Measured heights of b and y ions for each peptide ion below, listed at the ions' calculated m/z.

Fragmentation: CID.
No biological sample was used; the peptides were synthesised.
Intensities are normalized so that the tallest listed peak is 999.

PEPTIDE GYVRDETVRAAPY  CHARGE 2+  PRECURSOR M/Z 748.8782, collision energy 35
221.092 21 b2+
279.134 638 y2+
320.160 42 b3+
350.171 42 y3+
460.727 21 b8++
476.262 234 b4+
538.778 999 b9++
574.296 276 b10++
577.309 170 y5+
589.302 149 y10++
591.289 850 b5+
609.815 872 b11++
638.836 128 y11++
658.341 191 b12++
676.378 191 y6+
720.331 531 b6+
777.425 638 y7+
821.379 106 b7+
906.468 893 y8+
920.447 213 b8+
1021.495 680 y9+

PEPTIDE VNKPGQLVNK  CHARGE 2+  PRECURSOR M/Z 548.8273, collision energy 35
214.119 60 b2+
261.156 250 y2+
342.214 50 b3+
360.224 20 y3+
418.753 20 b8++
439.266 10 b4+
442.272 320 y8++
473.308 40 y4+
475.775 10 b9++
496.288 20 b5+
499.293 100 y9++
624.346 30 b6+
658.388 30 y6+
737.430 60 b7+
755.441 999 y7+
836.499 519 b8+
883.536 80 y8+
950.542 100 b9+

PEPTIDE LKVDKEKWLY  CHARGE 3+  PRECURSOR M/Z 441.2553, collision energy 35
171.131 20 b3++
182.081 320 y1+
242.186 90 b2+
292.692 30 b5++
295.165 60 y2+
341.255 30 b3+
357.213 50 b6++
369.695 20 y5++
421.261 50 b7++
433.742 160 y6++
456.282 70 b4+
491.256 300 y7++
514.300 130 b8++
540.790 569 y8++
570.842 999 b9++
584.377 30 b5+
604.837 470 y9++
609.340 60 y4+
713.419 20 b6+
738.382 30 y5+

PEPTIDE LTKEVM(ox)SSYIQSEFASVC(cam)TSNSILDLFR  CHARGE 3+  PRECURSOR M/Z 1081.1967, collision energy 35
322.187 80 y2+
435.271 160 y3+
472.277 30 b4+
489.274 20 y8++
528.258 20 b9++
532.790 30 y9++
550.298 260 y4+
571.345 60 b5+
583.314 20 y10++
584.800 20 b10++
648.829 40 b11++
663.382 330 y5+
692.345 40 b12++
712.864 80 y12++
718.380 90 b6+
756.380 80 y13++
756.866 50 b13++
776.466 200 y6+
791.898 60 y14++
805.412 80 b7+
830.400 80 b14++
863.499 220 y7+
865.919 170 b15++
892.444 140 b8+
909.435 170 b16++
929.954 50 y16++
958.969 150 b17++
973.470 160 y17++
977.541 240 y8+
1037.499 260 y18++
1038.984 290 b18++
1055.508 220 b9+
1064.573 549 y9+
1089.508 20 b19++
1094.041 20 y19++
1165.621 350 y10+
1168.592 170 b10+
1175.573 90 y20++
1190.046 70 b21++
1233.562 150 b22++
1262.605 80 y22++
1290.104 270 b23++
1296.650 170 b11+
1325.652 999 y11+
1336.123 70 y23++
1346.646 190 b24++
1383.682 60 b12+
1385.657 60 y24++
1404.159 100 b25++
1424.720 160 y12+
1460.701 160 b26++
1511.752 260 y13+
1512.725 350 b13+
1514.226 80 y26++
1534.236 340 b27++
1564.749 30 y27++
1582.789 100 y14+
1659.793 40 b14+
1729.858 40 y15+
1730.831 80 b15+
1817.863 20 b16+
1916.931 80 b17+

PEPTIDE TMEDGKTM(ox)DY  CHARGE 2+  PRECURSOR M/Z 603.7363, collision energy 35
182.081 20 y1+
233.095 270 b2+
297.108 90 y2+
362.138 110 b3+
444.144 20 y3+
455.686 20 b8++
477.165 100 b4+
487.692 60 y8++
513.199 310 b9++
534.186 20 b5+
545.191 110 y4+
553.212 90 y9++
662.281 70 b6+
673.286 40 y5+
730.308 220 y6+
763.329 30 b7+
845.335 380 y7+
910.365 170 b8+
974.377 999 y8+
1025.391 70 b9+

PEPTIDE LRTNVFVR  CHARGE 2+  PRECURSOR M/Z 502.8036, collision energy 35
175.119 470 y1+
243.145 20 b4++
260.666 120 y4++
270.192 140 b2+
274.187 80 y2+
292.679 20 b5++
366.214 60 b6++
371.240 50 b3+
415.748 20 b7++
421.256 370 y3+
446.262 140 y7++
485.283 709 b4+
520.324 120 y4+
584.352 310 b5+
634.367 220 y5+
731.420 549 b6+
735.415 999 y6+
830.488 679 b7+

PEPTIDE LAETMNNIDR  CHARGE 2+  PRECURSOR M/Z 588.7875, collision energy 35
175.119 60 y1+
185.128 210 b2+
290.146 340 y2+
314.171 170 b3+
316.162 10 y5++
381.682 40 y6++
403.230 200 y3+
415.219 170 b4+
432.206 40 y7++
496.727 480 y8++
517.273 280 y4+
532.245 140 y9++
546.259 250 b5+
631.316 959 y5+
660.302 70 b6+
762.356 639 y6+
774.345 50 b7+
863.404 999 y7+
887.429 120 b8+
992.447 729 y8+
1002.456 120 b9+
1063.484 110 y9+

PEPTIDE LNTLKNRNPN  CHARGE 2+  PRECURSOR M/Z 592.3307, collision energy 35
228.134 45 b2+
230.114 106 y2+
329.182 76 b3+
344.156 999 y3+
428.243 30 y7++
442.266 45 b4+
477.778 121 b8++
478.767 151 y8++
500.258 106 y4+
526.304 484 b9++
535.789 197 y9++
570.361 318 b5+
614.300 166 y5+
684.404 30 b6+
742.395 121 y6+
840.505 696 b7+
855.480 30 y7+
954.548 136 b8+
956.527 106 y8+
1051.601 212 b9+

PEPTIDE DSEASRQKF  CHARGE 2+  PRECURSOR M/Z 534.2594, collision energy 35
166.086 30 y1+
203.066 60 b2+
294.181 50 y2+
332.109 60 b3+
333.190 60 y5++
368.709 80 y6++
403.146 80 b4+
422.240 40 y3+
433.230 130 y7++
451.720 100 b8++
476.746 999 y8++
490.178 50 b5+
578.341 20 y4+
646.279 90 b6+
665.373 190 y5+
736.410 200 y6+
774.338 170 b7+
865.453 50 y7+
902.433 90 b8+